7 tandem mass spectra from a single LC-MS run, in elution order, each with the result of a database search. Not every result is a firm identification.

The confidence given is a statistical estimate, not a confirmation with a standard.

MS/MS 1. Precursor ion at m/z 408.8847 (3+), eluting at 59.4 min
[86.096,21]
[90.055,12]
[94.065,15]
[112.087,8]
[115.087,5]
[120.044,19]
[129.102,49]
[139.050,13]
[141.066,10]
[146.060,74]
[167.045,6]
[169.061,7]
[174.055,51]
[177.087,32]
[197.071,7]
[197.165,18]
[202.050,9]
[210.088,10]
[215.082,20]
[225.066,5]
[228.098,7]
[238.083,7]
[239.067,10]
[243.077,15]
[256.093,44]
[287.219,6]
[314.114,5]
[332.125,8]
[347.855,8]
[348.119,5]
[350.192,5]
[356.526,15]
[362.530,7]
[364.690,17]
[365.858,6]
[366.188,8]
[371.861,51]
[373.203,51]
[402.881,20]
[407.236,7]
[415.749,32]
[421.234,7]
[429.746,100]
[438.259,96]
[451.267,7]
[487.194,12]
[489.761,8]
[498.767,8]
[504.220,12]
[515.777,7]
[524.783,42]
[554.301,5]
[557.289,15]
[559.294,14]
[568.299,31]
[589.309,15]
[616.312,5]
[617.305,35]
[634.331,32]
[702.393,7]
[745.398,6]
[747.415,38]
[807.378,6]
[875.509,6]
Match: no peptide assigned

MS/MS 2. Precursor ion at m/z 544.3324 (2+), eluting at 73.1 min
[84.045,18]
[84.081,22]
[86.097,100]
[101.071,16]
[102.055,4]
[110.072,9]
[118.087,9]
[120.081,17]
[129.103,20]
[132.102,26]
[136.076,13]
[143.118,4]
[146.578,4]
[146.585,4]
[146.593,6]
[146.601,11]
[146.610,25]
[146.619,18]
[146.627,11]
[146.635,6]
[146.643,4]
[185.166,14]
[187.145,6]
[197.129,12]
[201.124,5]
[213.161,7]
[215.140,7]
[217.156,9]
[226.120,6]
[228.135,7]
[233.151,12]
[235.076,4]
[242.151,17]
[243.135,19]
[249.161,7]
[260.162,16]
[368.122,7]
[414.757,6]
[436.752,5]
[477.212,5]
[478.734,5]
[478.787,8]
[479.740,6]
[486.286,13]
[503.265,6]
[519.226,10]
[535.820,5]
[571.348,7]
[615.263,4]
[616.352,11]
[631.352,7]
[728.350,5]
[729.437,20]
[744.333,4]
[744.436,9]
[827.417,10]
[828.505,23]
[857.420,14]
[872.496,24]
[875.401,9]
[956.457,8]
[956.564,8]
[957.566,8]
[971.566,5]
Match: KLNM(ox)ILVQI (prob. 90%)
Precursor mass error: +2.9 ppm
What each peak is:
imm Q-NH3 84.05
imm K-NH3 84.08
imm L/I 86.10
imm Q 101.07
y1 132.10
y2-H2O 242.15
y2-NH3 243.14
y2 260.16
b7²⁺ 414.76
b8²⁺ 478.79
b4 503.27
parent-NH3²⁺ 535.82
b5 616.35
b6 729.44
b7 828.51
b8 956.56
b8 M+1 957.57

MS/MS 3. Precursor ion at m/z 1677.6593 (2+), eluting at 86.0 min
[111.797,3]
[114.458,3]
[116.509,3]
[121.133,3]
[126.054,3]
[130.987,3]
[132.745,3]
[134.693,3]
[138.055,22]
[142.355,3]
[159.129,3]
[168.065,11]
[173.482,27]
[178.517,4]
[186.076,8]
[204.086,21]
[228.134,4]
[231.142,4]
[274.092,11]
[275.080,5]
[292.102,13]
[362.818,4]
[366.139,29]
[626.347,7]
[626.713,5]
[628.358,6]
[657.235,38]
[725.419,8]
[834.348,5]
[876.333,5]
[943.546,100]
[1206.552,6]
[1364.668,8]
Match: no reliable match

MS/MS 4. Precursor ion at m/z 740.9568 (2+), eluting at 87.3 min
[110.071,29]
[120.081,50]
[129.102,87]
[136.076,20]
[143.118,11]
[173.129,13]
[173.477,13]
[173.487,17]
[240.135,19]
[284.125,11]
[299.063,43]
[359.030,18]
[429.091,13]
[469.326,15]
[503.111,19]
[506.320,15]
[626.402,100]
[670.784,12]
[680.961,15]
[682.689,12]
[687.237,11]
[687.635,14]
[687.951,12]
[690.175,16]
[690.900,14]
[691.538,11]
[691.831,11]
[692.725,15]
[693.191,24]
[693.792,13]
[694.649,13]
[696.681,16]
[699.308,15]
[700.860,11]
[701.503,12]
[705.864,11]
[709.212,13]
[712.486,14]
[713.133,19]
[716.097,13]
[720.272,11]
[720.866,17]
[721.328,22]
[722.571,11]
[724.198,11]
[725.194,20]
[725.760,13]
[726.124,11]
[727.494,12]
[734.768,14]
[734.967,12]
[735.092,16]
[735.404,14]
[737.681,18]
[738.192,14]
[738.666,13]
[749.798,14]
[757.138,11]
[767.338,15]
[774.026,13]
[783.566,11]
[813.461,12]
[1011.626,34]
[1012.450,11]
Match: not identified

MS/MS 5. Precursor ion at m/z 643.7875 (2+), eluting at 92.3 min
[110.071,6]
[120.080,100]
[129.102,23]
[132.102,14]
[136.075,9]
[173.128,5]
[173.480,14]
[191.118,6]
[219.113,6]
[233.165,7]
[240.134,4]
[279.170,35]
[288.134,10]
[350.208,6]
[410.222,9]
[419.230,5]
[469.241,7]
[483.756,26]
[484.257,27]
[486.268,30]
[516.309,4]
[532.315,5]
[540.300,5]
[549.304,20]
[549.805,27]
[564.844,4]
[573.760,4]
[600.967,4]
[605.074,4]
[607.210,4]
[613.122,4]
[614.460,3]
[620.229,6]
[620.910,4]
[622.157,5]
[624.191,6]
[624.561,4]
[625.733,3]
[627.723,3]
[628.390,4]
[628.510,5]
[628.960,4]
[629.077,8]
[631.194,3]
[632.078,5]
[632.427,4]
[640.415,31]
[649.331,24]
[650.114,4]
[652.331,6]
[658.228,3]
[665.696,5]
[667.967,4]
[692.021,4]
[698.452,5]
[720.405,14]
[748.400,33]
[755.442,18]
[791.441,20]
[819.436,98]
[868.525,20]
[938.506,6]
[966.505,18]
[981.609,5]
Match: unknown

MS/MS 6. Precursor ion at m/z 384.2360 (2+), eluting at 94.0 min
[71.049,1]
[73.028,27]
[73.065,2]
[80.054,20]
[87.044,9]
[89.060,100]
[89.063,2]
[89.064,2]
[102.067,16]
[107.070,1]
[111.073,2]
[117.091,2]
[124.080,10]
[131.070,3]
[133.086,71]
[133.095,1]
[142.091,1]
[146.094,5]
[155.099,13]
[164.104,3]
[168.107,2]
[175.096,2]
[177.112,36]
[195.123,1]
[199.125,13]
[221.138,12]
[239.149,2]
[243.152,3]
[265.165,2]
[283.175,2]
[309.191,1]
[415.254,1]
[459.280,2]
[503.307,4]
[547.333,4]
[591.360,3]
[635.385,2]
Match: no reliable match

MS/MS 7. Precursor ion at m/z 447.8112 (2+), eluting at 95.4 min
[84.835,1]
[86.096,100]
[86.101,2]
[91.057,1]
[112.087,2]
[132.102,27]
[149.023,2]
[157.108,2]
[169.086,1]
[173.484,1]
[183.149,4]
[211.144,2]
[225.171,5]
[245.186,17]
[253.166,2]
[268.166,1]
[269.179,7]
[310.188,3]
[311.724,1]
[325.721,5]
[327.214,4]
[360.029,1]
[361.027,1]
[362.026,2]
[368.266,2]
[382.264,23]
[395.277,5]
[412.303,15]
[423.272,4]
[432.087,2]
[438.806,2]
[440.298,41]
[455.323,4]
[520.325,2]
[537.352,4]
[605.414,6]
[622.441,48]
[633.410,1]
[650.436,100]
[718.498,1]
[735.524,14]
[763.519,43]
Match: RLGLPLLL (prob. 80%)
What each peak is:
imm L/I 86.10
imm R-NH3 112.09
y1 132.10
internal-LP-CO 183.15
internal-LP 211.14
y2 245.19
b2-NH3 253.17
internal-GLP 268.17
b5²⁺ 269.18
b3-NH3 310.19
b6²⁺ 325.72
b3 327.21
b7²⁺ 382.26
a4 412.30
b4-NH3 423.27
parent-H2O²⁺ 438.81
b4 440.30
y4 455.32
b5-NH3 520.33
b5 537.35
a6 622.44
b6-NH3 633.41
b6 650.44
a7 735.52
b7 763.52

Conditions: Derived from Homo sapiens. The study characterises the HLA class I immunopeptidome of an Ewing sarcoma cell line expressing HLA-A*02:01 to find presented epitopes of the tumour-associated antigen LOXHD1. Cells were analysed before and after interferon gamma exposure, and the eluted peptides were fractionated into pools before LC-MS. Recorded for this sample: run type: fraction series; strain: SK-N-MC expressing HLA-A*02:01; material: cells; health: Ewing sarcoma; treatment: interferon gamma; dose: 100 IU/mL; time: 24 h; extract: HLA class I peptides (bb7.2 immunoprecipitation); fraction: 4. No protease was used to prepare these peptides. Instrument: Orbitrap Fusion, HCD.